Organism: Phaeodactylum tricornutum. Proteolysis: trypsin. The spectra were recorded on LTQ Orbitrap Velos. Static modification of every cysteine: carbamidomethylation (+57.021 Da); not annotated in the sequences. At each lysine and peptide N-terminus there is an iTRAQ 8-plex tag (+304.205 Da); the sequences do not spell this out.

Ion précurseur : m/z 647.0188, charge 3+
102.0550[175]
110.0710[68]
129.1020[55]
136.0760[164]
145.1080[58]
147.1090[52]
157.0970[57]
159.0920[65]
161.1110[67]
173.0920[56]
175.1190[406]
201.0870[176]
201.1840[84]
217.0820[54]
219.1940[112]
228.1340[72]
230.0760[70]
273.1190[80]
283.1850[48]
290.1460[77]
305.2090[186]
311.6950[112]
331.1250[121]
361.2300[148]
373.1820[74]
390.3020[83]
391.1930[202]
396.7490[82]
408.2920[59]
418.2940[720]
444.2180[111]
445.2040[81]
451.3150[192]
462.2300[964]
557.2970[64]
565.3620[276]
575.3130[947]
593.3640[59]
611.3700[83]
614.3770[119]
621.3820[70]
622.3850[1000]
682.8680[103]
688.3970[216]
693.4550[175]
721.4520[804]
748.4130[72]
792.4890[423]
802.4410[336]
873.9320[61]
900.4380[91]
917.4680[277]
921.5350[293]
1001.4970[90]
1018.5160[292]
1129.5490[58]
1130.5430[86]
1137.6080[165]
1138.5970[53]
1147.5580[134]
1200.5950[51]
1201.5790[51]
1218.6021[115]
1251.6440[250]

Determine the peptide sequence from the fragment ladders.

The precursor ion (m/z 647.0188, charge 3+) has a neutral mass of 1938.035 Da.

y series, read from the C-terminus, starting from water plus a proton (19.018):
y1 175.1190: +156.1012 = R
y2 290.1460: +115.0270 = D
y3 391.1930: +101.0470 = T
y4 462.2300: +71.0370 = A
y5 575.3130: +113.0830 = L/I
y6 688.3970: +113.0840 = L/I
y7 802.4410: +114.0440 = N
y8 917.4680: +115.0270 = D
y9 1018.5160: +101.0480 = T
y10 1147.5580: +129.0420 = E
y11 1218.6021: +71.0441 = A
MH+ - last y ion: 720.44 = a gap (residues unknown)

b ladder, starting at 1.007 for a proton, read from the N-terminus:
b1 418.2940: +417.2867 = L/I with the terminal +304.21
b2 565.3620: +147.0680 = F
b3 622.3850: +57.0230 = G
b4 721.4520: +99.0670 = V
b5 792.4890: +71.0370 = A
b6 921.5350: +129.0460 = E
b8 1137.6080: +216.0730 = possibly D + T, or E + S (order not shown)
b9 1251.6440: +114.0360 = N

The match is IFGVAETDNLIATDR (calculated mass 1938.037 Da). Telling L from I takes more than these masses.

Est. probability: 99%
Labelled peaks:
mz,ion
175.1190,y(1)
290.1460,y(2)
391.1930,y(3)
462.2300,y(4)
575.3130,y(5)
688.3970,y(6)
802.4410,y(7)
917.4680,y(8)
1018.5160,y(9)
1147.5580,y(10)
1218.6021,y(11)
418.2940,b(1)
565.3620,b(2)
622.3850,b(3)
721.4520,b(4)
792.4890,b(5)
921.5350,b(6)
1137.6080,b(8)
1251.6440,b(9)
273.1190,y(2)-NH3
373.1820,y(3)-H2O
444.2180,y(4)-H2O
445.2040,y(4)-NH3
557.2970,y(5)-H2O
900.4380,y(8)-NH3
1001.4970,y(9)-NH3
1129.5490,y(10)-H2O
1130.5430,y(10)-NH3
1200.5950,y(11)-H2O
1201.5790,y(11)-NH3
390.3020,a(1)
693.4550,a(4)
129.1020,internal-GV-CO
157.0970,internal-GV
173.0920,internal-AT
201.0870,internal-AE
217.0820,internal-TD
228.1340,internal-NL
230.0760,internal-DN
331.1250,internal-TDN
102.0550,imm E